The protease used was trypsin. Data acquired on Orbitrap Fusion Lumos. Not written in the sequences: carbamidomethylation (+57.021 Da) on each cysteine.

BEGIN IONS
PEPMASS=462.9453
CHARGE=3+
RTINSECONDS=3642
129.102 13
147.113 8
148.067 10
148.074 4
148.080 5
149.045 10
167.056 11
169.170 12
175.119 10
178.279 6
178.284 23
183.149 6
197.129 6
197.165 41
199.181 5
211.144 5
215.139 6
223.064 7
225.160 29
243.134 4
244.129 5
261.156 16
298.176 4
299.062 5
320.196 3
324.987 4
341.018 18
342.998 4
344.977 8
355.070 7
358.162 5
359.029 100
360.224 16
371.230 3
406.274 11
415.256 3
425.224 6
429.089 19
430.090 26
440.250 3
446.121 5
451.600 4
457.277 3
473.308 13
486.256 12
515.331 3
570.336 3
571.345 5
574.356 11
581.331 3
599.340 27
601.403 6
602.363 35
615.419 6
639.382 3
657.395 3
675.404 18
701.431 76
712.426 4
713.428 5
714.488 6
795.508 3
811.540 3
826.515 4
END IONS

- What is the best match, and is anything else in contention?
  KLEDILTTIVNK, 0.99

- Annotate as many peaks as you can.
  - y1, 147.113
- y2, 261.156
- y3, 360.224
- y4, 473.308
- y5, 574.356
- y6, 675.404
- b3, 371.230
- b4, 486.256
- b5, 599.340
- b6, 712.426
- y1-H2O, 129.102
- y2-NH3, 244.129
- y6-H2O, 657.395
- b2-NH3, 225.160
- b5-H2O, 581.331
- a5, 571.345
- int LED, 358.162
- int TTIV, 415.256